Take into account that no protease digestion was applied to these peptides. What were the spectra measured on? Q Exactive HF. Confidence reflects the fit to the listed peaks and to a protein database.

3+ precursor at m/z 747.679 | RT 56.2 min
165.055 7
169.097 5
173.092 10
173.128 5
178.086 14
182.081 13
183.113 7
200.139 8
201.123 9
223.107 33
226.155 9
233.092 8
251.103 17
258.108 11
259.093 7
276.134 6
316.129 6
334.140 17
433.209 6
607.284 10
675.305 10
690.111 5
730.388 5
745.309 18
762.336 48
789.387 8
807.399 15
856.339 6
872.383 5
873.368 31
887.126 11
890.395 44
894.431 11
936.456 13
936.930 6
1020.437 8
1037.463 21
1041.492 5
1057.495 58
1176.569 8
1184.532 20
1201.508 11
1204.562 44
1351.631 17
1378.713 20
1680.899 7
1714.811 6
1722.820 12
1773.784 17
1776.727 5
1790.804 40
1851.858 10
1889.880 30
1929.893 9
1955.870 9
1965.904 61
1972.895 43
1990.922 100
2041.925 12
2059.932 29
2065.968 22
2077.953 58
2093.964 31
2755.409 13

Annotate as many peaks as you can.
y5 (675.305), y6 (762.336), y7 (890.395), y8 (1037.463), y9 (1184.532), y14 (1790.804), y15 (1889.880), y16 (1990.922), y17 (2077.953), b2 (251.103), b9 (1057.495), b10 (1204.562), b11 (1351.631), b14 (1722.820), b15 (1851.858), b16 (1965.904), b17 (2093.964), y2-H2O (258.108), y2-NH3 (259.093), y6-NH3 (745.309), y7-H2O (872.383), y7-NH3 (873.368), y8-NH3 (1020.437), y14-NH3 (1773.784), y15-NH3^2+ (936.930), y17-H2O (2059.932), b2-H2O (233.092), b3-H2O (334.140), b4-H2O (433.209), a2 (223.107), a10 (1176.569), a17 (2065.968), int TV-CO (173.128), int TV-H2O (183.113), int TV (201.123), int FQ (276.134)

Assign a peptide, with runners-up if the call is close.
YSTVFRSTDFFQSRENQE
Conf.: near certain
Other contenders: none in contention

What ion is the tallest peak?
At m/z 1990.922: y16, corresponding to the last 16 residues (TVFRSTDFFQSRENQE), charge 1+.

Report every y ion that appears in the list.
y5, y6, y7, y8, y9, y14, y15, y16 and y17.

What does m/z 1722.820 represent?
The signal at m/z 1722.820 is annotated b14: the first 14 residues (YSTVFRSTDFFQSR), charge 1+.